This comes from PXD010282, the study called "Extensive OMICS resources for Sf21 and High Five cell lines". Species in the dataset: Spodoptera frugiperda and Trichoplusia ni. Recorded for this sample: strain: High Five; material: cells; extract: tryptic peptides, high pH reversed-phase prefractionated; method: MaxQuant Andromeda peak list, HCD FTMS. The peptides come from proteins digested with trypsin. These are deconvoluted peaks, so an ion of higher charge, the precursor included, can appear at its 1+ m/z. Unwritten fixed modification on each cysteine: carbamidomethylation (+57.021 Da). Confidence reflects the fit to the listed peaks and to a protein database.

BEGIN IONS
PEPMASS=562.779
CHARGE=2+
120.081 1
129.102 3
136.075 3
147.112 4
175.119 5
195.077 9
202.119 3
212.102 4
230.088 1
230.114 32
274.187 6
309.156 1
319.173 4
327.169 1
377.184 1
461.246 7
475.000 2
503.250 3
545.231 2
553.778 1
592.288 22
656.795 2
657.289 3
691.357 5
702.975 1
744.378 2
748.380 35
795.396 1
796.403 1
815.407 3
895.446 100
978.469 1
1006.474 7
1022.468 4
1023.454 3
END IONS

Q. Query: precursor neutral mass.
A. M = (m/z − 1.00728) × 2 = 1123.543 Da.

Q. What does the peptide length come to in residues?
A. Peptide length = 10 residues.

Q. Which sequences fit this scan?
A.
  TQFGVMSQAR, probability 99%

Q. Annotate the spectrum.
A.
120.081 → F immonium
175.119 → y1
202.119 → a2
212.102 → b2-H2O
230.114 → b2
377.184 → b3
461.246 → y4
503.250 → y9-H2O^2
553.778 → parent-H2O^2
592.288 → y5
691.357 → y6
748.380 → y7
895.446 → y8
1006.474 → y9-NH3